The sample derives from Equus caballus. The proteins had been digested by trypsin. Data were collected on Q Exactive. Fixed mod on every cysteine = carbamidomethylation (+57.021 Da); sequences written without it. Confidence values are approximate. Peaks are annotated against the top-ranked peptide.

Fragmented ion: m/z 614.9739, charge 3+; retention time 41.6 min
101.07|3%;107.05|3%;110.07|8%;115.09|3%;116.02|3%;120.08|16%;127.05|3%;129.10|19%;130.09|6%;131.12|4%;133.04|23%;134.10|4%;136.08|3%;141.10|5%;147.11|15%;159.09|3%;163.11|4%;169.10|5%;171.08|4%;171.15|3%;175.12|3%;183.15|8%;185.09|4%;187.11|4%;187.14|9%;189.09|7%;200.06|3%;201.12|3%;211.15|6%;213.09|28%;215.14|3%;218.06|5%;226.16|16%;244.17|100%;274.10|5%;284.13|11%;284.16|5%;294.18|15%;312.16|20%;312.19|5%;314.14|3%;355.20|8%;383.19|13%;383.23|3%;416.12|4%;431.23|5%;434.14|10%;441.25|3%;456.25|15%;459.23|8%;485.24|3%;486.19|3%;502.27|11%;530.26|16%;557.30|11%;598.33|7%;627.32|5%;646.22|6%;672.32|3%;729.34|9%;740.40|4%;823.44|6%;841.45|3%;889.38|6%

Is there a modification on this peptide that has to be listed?
Yes, modified as follows: deamidation on N12.

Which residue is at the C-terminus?
Lysine (K).

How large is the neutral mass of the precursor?
1841.900 Da. Working: subtract the proton mass 1.00728 from the m/z, then multiply by 3.

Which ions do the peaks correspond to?
120.08 [imm F]; 129.10 [y1-H2O]; 130.09 [y1-NH3]; 133.04 [imm C(cam)]; 141.10 [a2]; 147.11 [y1]; 169.10 [b2]; 183.15 [internal-PL-CO]; 185.09 [internal-PD-CO]; 187.14 [internal-LT-CO]; 211.15 [internal-PL]; 213.09 [internal-PD]; 215.14 [internal-LT]; 218.06 [internal-CG]; 226.16 [y2-H2O]; 244.17 [y2]; 274.10 [internal-GN(+0.98)T]; 284.13 [b3]; 294.18 [internal-PLT-H2O]; 312.16 [internal-PDV]; 312.19 [internal-PLT]; 314.14 [internal-N(+0.98)TP]; 355.20 [a4]; 383.19 [b4]; 434.14 [internal-CGN(+0.98)T]; 456.25 [y4]; 459.23 [internal-PDVF]; 502.27 [a5]; 530.26 [b5]; 557.30 [y5]; 627.32 [b6]; 672.32 [y6]; 729.34 [y7]; 740.40 [b7]; 823.44 [b8-H2O]; 841.45 [b8]; 889.38 [y8]

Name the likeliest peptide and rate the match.
APDVFPLTICGN(+0.98)TPDPK (prob. 99%)

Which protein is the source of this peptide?
Immunoglobulin heavy constant mu (IGHM, H9GZQ9), residues 135 to 151.

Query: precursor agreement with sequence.
Referenced to the computed m/z of 614.9696, the error is +7.0 ppm.

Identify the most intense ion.
Assignment for m/z 244.17: y2, i.e. the last 2 residues (PK), charge 1+.

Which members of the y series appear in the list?
y1, y2, y4, y5, y6, y7 and y8.